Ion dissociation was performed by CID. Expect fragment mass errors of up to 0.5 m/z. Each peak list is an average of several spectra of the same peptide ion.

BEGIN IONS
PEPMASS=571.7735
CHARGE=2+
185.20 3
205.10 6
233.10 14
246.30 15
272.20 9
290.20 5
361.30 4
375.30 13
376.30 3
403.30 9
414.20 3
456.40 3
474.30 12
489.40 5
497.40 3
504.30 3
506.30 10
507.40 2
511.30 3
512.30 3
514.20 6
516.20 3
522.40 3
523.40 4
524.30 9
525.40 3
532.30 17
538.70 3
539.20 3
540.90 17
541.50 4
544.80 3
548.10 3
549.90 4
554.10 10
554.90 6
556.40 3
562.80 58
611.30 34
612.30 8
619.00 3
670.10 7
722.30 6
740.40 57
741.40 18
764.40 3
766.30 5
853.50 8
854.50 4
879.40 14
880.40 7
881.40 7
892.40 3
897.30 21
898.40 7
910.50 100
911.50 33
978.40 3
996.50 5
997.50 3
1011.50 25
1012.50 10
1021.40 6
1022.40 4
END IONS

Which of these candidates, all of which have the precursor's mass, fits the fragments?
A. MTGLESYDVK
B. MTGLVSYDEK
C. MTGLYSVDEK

(A)
Number of matched b and y ions: 16 for A, 10 for B and 9 for C.

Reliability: high, 99%
Peak labels: 205.10: a2, 233.10: b2, 246.30: y2, 272.20: b3-H2O, 290.20: b3, 361.30: y3, 375.30: a4, 403.30: b4, 504.30: a5, 506.30: y4-H2O or y9²⁺, 514.20: b5-H2O, 524.30: y4, 525.40: y4+i, 532.30: b5, 562.80: p-H2O²⁺, 611.30: y5, 612.30: y5+i, 722.30: y6-H2O, 740.40: y6, 741.40: y6+i, 764.40: b7-H2O, 853.50: y7, 854.50: y7+i, 879.40: b8-H2O, 880.40: b8-H2O+i, 892.40: y8-H2O, 897.30: b8, 898.40: b8+i, 910.50: y8, 911.50: y8+i, 978.40: b9-H2O, 996.50: b9, 997.50: b9+i, 1011.50: y9, 1012.50: y9+i